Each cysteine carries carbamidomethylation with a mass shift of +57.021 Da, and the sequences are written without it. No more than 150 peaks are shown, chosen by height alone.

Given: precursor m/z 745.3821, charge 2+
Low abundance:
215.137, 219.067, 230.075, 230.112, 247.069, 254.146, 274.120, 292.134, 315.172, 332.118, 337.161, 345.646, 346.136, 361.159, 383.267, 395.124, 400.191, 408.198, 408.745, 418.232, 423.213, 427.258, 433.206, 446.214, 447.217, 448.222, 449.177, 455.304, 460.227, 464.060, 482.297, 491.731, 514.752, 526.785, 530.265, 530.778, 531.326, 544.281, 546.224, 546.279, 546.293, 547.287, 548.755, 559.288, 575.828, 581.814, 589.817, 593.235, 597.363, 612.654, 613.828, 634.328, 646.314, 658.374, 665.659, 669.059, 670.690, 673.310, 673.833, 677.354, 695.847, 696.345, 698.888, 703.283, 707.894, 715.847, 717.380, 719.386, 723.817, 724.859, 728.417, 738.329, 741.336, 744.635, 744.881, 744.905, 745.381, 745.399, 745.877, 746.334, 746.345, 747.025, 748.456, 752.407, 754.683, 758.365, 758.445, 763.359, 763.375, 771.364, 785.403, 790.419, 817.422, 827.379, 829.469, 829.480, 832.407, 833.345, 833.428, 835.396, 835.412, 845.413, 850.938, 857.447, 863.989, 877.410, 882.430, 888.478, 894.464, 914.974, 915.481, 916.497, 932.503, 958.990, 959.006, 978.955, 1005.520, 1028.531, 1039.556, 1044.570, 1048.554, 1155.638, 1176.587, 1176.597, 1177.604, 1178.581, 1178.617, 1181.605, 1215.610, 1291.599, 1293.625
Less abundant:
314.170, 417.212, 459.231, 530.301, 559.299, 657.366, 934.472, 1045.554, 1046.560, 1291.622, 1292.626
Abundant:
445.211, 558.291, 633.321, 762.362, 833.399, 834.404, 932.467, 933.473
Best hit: VVDMIVAESLEER
Assignment confidence: 99%
Modified residues: none
Formula: C63H108N16O23S
Error: +0.2 ppm
Share of listed intensity explained: 64%
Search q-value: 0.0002
From protein: pyruvate, phosphate dikinase (NEF87_001511, A0ABY6HRP1)
Location: 578-590
Neutral mass: 1488.750 Da
Order not fixed by the main ion series: E11-R13
Fragment ions: y3 at 433.206, y4 at 546.293, y5 at 633.321, y6 at 762.362, y7 at 833.399, y8 at 932.467, y9 at 1045.554, y10 at 1176.597, y11 at 1291.622, y11^2 at 646.314, y12^2 at 695.847, b3 at 314.170, b4 at 445.211, b5 at 558.291, b6 at 657.366, b8 at 857.447, y7-H2O^2 at 408.198, y9-NH3 at 1028.531, b10-H2O at 1039.556, a5 at 530.301, parent^2 at 745.381, internal-VDMI at 459.231, b3+i at 315.172, b4+i at 446.214, b4+2i at 447.217, b4+3i at 448.222, b5+i at 559.299, y5+i at 634.328, b6+i at 658.374, y7+i at 834.404, y7+2i at 835.412, y8+i at 933.473, y8+2i at 934.472, y9+i at 1046.560, y10+i at 1177.604, y11+i at 1292.626, y11+2i at 1293.625

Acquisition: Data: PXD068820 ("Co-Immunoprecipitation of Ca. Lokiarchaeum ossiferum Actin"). The biological source of the sample is Candidatus Lokiarchaeum ossiferum. Experimental condition: material: formaldehyde-crosslinked cell lysate; treatment: IgG beads (control); extract: immunoprecipitation, on-bead digest. Enzymatic digestion was performed using trypsin. The peptides were measured on timsTOF HT.